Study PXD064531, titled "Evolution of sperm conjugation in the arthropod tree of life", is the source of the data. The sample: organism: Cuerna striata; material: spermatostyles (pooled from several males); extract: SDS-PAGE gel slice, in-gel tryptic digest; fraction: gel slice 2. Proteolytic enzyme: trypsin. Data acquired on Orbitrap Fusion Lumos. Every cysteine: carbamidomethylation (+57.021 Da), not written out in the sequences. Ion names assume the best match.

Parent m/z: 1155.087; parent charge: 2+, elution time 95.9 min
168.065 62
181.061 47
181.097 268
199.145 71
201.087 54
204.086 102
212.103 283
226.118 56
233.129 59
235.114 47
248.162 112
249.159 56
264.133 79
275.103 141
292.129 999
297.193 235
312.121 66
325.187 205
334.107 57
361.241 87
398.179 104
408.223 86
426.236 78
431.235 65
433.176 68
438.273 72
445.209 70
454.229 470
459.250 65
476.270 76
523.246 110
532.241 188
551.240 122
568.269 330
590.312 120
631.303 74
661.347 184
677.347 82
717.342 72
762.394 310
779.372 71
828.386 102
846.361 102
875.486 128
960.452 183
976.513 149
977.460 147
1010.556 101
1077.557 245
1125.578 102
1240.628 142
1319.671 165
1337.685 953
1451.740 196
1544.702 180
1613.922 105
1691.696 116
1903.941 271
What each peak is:
212.103: int. NP
248.162: y2
264.133: a2
275.103: b2-NH3
292.129: b2
325.187: int. IPGG
361.241: y3
454.229: int. LENP
459.250: y4-NH3
476.270: y4
568.269: int. PGGLEN
590.312: y5
661.347: y6
677.347: int. PYTTLT
762.394: y7
875.486: y8
976.513: y9
1077.557: y10
1240.628: y11
1319.671: y12-H2O
1337.685: y12
1451.740: y13
Ranked matches:
- YQIPGGLENPYTTLTANDLTK (firm)
Formula: C103H161N25O35
Calculated mass: 2308.1587 Da
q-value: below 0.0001
Neutral mass: 2308.159 Da